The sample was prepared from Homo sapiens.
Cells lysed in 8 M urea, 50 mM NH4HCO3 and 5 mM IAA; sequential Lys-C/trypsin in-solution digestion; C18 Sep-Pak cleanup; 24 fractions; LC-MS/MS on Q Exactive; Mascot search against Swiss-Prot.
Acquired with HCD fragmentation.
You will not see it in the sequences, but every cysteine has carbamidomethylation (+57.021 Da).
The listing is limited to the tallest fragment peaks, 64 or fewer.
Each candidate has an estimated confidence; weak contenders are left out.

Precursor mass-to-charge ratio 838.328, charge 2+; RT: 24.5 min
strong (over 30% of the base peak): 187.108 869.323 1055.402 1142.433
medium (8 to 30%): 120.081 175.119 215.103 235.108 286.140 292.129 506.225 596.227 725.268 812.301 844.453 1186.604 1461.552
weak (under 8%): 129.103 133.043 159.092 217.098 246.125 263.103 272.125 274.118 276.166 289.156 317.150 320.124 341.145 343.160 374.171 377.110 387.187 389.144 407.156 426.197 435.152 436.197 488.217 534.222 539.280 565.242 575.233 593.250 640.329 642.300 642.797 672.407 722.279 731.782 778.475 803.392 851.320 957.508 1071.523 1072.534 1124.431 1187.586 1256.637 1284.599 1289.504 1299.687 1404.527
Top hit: DVGN(deam)FSWGSECCTR
Chance of being right: 99%
Mods: deamidation on N4
Formula: C68H98N20O26S2
Calculated monoisotopic mass: 1674.6403 Da
Bonds covered: 12 of 13
Observed mass: 1674.641 Da
Residues the ladder does not order: D1-V2
Peak assignments: 869.323 [y7], 1142.433 [y9], 1055.402 [y8], 187.108 [a2], 812.301 [y6], 215.103 [b2], 1461.552 [y12], 596.227 [y4], 120.081 [immonium F], 235.108 [FS internal], 725.268 [y5], 175.119 [y1], 506.225 [a5], 1289.504 [y10], 159.092 [immonium W], 274.118 [SW internal], 1404.527 [y11], 377.110 [SEC internal], 246.125 [SW-CO internal], 407.156 [GN(deam)FS internal], 320.124 [GN(deam)F internal], 217.098 [FS-H2O internal], 1124.431 [y9-H2O], 436.197 [y3], 534.222 [b5], 851.320 [y7-H2O], 272.125 [b3], 263.103 [N(deam)F internal], 722.279 [y12-H2O 2+], 133.043 [immonium C(cam)], 276.166 [y2]